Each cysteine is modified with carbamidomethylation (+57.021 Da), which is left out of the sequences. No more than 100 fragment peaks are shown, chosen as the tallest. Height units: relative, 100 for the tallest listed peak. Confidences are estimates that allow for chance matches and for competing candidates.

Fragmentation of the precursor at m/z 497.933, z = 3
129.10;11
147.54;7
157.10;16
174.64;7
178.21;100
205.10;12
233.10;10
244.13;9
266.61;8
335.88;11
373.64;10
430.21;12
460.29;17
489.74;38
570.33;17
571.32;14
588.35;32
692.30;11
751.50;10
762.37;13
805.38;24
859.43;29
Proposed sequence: TMDKSELVQK[GG]AK (prob. 0.90)
Modifications: a diglycine remnant of ubiquitin on K10
Backbone bonds with an ion: 4 of 11
Taxon: Homo sapiens
Order taken from the database: T1-M2, D3-L7, K10-K12
Peak labels:
| m/z | ion |
|---|---|
| 588.35 | y4 |
| 805.38 | b7 |
| 460.29 | y3 |
| 571.32 | y4-NH3 |
| 205.10 | a2 |
| 129.10 | y1-H2O |
| 233.10 | b2 |

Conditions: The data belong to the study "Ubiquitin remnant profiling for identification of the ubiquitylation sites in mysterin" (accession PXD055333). Organism of origin: Homo sapiens. Recorded for this sample: strain: HEK293T; material: cells; genotype: mysterin ATPase mutant (K2426A/K2775A) overexpression; extract: K-ε-GG ubiquitin remnant peptide enrichment. The protease here was trypsin. Measured on Orbitrap Fusion Lumos (HCD).